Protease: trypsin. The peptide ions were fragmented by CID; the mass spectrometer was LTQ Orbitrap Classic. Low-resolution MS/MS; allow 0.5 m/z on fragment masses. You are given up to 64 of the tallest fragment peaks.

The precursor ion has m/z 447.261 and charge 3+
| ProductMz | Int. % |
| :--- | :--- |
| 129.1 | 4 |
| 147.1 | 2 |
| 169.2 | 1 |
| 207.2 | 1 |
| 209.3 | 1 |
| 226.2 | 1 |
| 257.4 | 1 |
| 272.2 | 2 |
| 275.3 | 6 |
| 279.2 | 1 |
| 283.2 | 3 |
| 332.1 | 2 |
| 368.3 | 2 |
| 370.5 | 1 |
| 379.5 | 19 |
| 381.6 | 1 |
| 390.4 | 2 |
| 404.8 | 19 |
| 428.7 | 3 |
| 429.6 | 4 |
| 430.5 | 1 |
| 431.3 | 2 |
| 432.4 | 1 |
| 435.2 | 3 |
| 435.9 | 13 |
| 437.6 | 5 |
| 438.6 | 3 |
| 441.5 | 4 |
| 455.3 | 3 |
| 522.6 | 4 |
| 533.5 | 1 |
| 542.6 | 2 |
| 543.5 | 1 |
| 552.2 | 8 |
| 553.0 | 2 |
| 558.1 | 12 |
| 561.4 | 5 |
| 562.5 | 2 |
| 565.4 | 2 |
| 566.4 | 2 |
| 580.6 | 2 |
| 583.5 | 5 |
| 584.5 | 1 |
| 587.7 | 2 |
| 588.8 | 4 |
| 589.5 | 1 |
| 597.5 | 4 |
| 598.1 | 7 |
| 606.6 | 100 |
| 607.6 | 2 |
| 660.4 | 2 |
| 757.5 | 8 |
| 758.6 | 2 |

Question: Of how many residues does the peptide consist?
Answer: It has 13 residues.

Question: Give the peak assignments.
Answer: y12++ (606.6), y7++ (379.5), y12+++ (404.8), y11++ (558.1), y7+ (757.5), y2+ (275.3), y5+ (561.4), b6+ (583.5), y10++ (522.6), b5+ (455.3), b6-NH3+ (566.4), y1+ (147.1), y7+ iso1 (758.6), b8++ (390.4), y5+ iso1 (562.5), b6+ iso1 (584.5)

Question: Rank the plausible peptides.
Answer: {"KPAASKPVTQGQK": 0.99}

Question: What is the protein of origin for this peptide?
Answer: Translation initiation factor IF-3 (infC, A0A0P0FBF2), residues 179 to 191.

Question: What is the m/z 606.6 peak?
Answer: For m/z 606.6, the assignment is y12++: the last 12 residues (PAASKPVTQGQK), charge 2+.

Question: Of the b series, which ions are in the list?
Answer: b5, b6 and b8.